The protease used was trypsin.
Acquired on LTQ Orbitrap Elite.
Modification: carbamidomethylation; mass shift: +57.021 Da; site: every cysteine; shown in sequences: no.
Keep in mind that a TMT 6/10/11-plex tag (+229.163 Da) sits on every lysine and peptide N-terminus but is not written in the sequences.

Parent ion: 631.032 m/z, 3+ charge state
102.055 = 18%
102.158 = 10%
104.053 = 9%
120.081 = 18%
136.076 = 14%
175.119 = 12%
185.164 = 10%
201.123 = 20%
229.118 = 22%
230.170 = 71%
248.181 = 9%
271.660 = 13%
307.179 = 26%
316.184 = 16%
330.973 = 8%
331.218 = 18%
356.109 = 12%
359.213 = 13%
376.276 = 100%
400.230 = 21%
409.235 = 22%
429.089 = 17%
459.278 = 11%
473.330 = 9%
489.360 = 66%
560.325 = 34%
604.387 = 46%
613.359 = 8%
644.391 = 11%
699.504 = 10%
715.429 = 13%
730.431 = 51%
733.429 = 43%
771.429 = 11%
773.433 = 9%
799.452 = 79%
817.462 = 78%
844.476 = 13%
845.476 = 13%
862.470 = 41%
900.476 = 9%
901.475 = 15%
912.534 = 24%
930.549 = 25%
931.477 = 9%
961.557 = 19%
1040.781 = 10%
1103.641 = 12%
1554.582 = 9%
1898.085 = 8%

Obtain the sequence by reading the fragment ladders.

At charge 3+, a precursor m/z of 631.032 gives a neutral mass of 1890.074 Da.

In the y series, reading runs from the C-terminus and begins at water plus a proton (19.018):
y1 376.276: +357.258 = K(+229.16)
y2 489.360: +113.084 = L/I
y3 604.387: +115.027 = D
y4 733.429: +129.042 = E
y5 862.470: +129.041 = E
Remaining mass between the last y ion and MH+: 1028.61 = a gap, left open

b ladder, starting at 1.007 for a proton, read from the N-terminus:
b1 331.218: +330.211 = T with the terminal +229.16
b2 459.278: +128.060 = Q
b3 560.325: +101.047 = T
b5 730.431: +170.106 = a gap (could be A + V, or G + L/I, in either order)
b6 817.462: +87.031 = S
b7 930.549: +113.087 = L/I

b 930.549 plus y 862.470 differs from the neutral mass plus two protons by 99.07 = V

Together the steps give TQT(170.106 Da)SLVEEDLK, with each open stretch written as its mass. L is written for L/I.

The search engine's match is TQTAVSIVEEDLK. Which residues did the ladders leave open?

AV accounts for the 170.106 gap (calc. 170.106).
Total: 1890.072 Da calculated, 1890.074 Da from the precursor.

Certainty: 99%
Peak identities: [(376.276, "y1"), (799.452, "b6-H2O"), (817.462, "b6"), (230.170, "cleaved tag"), (489.360, "y2"), (730.431, "b5"), (604.387, "y3"), (733.429, "y4"), (862.470, "y5"), (560.325, "b3"), (930.549, "b7"), (912.534, "b7-H2O"), (229.118, "VE internal"), (201.123, "SI internal"), (102.055, "imm E"), (331.218, "b1"), (459.278, "b2")]